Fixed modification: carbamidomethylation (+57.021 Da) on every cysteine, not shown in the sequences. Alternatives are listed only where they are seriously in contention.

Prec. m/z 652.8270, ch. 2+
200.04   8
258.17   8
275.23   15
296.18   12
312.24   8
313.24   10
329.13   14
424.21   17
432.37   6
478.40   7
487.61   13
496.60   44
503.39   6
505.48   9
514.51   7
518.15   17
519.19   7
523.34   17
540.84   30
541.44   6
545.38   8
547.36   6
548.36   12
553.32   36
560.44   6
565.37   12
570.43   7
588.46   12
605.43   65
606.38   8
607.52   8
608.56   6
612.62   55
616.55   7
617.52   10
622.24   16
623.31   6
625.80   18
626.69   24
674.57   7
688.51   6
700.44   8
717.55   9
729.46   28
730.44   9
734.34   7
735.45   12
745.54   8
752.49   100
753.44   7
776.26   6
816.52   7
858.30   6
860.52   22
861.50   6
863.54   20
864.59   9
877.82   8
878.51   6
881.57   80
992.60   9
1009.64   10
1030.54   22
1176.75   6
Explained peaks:
y(2): 275.23
y(5): 605.43
y(6): 752.49
y(7): 881.57
y(8): 1009.64
y(8) 2+: 505.48
y(9) 2+: 540.84
b(3): 296.18
b(4): 424.21
b(5): 553.32
b(6): 700.44
b(9): 1030.54
y(2)-NH3: 258.17
y(6)-H2O: 734.34
y(6)-NH3: 735.45
y(7)-H2O: 863.54
y(7)-H2O 2+: 432.37
y(8)-NH3: 992.60
y(10)-NH3: 1176.75
y(10)-H2O 2+ or y(5)-NH3: 588.46
y(5) 13C: 606.38
y(6) 13C: 753.44
y(7)-H2O 13C: 864.59
Proposed peptide: (-17.03)-QIAQEFSNEKK
Probability: 99%
Modifications: cyclisation to pyroglutamate on the N-terminus
Elemental formula: C57H89N15O20
Error: -1.1 ppm
Share of listed intensity explained: 51%
Cleavages seen: 6 of 10
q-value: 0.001
Precursor neutral mass: 1303.639 Da

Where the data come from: Protein digestion was performed with trypsin. Fragment tolerance: 0.5 m/z.